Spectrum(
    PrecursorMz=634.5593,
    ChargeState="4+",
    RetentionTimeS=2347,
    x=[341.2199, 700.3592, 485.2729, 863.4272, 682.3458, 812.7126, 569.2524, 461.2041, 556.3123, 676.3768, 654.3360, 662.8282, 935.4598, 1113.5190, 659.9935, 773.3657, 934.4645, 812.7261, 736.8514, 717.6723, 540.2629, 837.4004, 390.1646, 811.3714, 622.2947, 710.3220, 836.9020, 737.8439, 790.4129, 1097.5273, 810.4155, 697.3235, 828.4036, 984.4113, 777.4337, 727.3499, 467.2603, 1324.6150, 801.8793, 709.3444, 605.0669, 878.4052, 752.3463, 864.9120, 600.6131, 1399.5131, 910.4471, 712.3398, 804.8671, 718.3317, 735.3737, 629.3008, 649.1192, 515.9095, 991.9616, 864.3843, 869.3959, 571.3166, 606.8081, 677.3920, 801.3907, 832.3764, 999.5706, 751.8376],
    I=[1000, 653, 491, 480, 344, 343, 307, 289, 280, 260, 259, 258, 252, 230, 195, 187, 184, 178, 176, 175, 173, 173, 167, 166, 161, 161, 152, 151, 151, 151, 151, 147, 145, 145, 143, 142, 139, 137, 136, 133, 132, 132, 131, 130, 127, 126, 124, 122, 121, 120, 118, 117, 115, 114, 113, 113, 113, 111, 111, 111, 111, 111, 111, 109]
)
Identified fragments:
* 341.2199 = y3+ +PPK
* 485.2729 = y5+ +GS
* 556.3123 = y6+ +A
* 700.3592 = y8+ +GS
* 863.4272 = y9+ +Y
* 934.4645 = y10+ +A
* 1097.5273 = y11+ +Y
* 717.6723 = y19+++
* 812.7126 = y22+++ +GEV
* 910.4471 = b8+
* 606.8081 = b10++ +C(+71.04)K
* 801.3907 = b13++ +PEY
* 836.9020 = b14++ +A
* 467.2603 = y5-H2O+
* 682.3458 = y8-H2O+
* 540.2629 = y11-H2O++
* 804.8671 = y15-NH3++
* 390.1646 = int(PEY)
* 461.2041 = int(PEYA)
* 837.4004 = b14++ iso1
Sequence: VGEVC(+71.04)HITC(+71.04)KPEYAYGSAGSPPK
Match confidence: 99%
PTMs: propionamide on C5 and propionamide on C9 | Chemical formula: C111H171N29O35S2 | Precursor error: +5.8 ppm | Intensity explained: 46% | Species: Homo sapiens | Observed mass: 2534.208 Da | Order taken from the database: G2-V4, C5-T8, C9-K10, P11-E12, G16-S17, G19-S20, P21-K23

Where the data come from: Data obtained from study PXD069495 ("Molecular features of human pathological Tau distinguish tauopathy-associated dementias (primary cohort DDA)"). Sample: Homo sapiens. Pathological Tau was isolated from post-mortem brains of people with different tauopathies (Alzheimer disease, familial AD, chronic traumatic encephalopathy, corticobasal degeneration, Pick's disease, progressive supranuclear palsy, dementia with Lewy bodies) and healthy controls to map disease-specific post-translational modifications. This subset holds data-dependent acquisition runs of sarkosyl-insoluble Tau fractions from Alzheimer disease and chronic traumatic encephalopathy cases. Experimental condition: material: cerebral cortex; clinical group: Alzheimer disease; extract: sarkosyl-insoluble fraction. Digestion was done with trypsin. Instrument | timsTOF Pro.